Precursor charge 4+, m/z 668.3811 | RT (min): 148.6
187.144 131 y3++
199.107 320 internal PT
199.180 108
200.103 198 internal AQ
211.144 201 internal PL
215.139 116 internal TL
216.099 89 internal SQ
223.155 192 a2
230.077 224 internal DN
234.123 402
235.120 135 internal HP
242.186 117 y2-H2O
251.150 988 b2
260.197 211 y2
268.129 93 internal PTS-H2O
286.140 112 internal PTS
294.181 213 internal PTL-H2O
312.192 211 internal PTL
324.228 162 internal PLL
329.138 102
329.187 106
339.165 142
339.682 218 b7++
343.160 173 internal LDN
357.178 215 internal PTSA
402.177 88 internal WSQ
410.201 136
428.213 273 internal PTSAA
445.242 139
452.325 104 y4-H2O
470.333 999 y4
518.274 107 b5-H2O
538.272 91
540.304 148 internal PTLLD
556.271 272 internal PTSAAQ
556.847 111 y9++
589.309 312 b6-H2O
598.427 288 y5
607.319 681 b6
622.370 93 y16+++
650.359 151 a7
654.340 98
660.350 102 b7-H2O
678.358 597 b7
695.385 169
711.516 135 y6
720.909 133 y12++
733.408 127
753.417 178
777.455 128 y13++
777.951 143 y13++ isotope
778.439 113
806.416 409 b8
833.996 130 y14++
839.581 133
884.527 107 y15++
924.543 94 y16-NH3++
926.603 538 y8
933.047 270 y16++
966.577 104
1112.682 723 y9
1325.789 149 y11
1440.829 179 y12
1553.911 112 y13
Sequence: IHPTSAAQPTLLDNVWSQLKPLLK
Match probability: 99%
PTMs: none; Chemical formula: C123H200N32O34; Theoretical neutral mass: 2669.4905 Da; Error: +1.8 ppm; Organism: Cupriavidus metallidurans; Precursor neutral mass: 2669.495 Da

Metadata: Taxon: Cupriavidus metallidurans CH34. The sample: medium: Tris-buffered mineral salt medium with sodium gluconate. Protease for the digest: trypsin. Mass spectrometer Orbitrap Exploris 480, fragmentation HCD.